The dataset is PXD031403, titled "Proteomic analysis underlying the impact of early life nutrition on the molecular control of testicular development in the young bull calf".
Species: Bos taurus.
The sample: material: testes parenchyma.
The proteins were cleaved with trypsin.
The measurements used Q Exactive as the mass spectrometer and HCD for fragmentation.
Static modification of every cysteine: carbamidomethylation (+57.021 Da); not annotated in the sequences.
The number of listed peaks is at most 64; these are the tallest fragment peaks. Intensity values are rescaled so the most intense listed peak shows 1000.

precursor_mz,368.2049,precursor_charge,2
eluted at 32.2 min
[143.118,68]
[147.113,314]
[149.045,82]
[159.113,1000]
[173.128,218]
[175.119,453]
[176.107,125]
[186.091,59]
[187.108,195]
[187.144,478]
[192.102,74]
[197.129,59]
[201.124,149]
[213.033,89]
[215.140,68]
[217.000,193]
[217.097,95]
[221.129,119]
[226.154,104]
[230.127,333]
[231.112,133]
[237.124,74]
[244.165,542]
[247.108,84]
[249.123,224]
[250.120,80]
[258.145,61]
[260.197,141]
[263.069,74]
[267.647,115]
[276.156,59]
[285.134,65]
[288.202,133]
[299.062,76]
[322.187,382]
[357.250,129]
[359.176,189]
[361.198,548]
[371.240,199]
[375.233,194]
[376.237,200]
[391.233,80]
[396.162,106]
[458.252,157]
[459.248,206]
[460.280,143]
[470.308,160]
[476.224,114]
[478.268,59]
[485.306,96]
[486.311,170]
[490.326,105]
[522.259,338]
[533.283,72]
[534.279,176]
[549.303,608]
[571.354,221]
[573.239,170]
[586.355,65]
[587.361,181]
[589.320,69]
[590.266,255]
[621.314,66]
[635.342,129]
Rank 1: SVASFPK
Confidence in the match: 95%
Formula: C34H54N8O10; Mass error: -1.4 ppm; Cleavages seen: 5 of 6; Protein: Elongin-A (ELOA, F6R5L6); Taxon: Bos taurus; Stretches of unproven order: S1-V2
Peak assignments: 147.113: y1; 159.113: a2; 187.108: b2; 226.154: y2-H2O; 244.165: y2; 258.145: b3; 391.233: y3; 478.268: y4; 549.303: y5